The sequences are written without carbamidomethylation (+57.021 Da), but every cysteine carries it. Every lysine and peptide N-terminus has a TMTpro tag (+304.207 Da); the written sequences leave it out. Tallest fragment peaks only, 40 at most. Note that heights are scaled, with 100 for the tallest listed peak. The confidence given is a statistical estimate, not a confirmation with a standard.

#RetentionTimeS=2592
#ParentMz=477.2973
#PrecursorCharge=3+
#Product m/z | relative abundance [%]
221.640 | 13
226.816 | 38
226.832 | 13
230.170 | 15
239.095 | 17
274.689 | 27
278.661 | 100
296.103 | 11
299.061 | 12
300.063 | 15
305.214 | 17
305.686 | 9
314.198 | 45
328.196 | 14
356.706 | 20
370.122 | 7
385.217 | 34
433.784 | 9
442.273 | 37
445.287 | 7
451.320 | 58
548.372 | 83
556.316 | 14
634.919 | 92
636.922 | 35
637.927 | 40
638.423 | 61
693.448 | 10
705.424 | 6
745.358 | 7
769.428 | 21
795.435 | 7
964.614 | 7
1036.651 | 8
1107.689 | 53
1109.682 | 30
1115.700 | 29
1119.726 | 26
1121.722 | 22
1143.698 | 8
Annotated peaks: 451.320 (y(1)); 548.372 (y(2)); 274.689 (y(2) 2+); 442.273 (b(1)); 221.640 (b(1) 2+); 556.316 (b(2)); 278.661 (b(2) 2+); 328.196 (b(3) 2+); 356.706 (b(4) 2+); 769.428 (b(5)); 385.217 (b(5) 2+); 305.214 (cleaved tag)
Leading candidate: HNVGGLPK
Confidence in the match: firm
PTMs: only the fixed ones | Theoretical neutral mass: 1428.8698 Da | Precursor mass error: +0.2 ppm | Matched intensity: 41% | Backbone bonds with an ion: 7 of 7 | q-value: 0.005 | Termini: one end was not made by the enzyme | Residues the ladder does not order: none

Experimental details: The sample was digested using trypsin. The instrument was Orbitrap Fusion Lumos.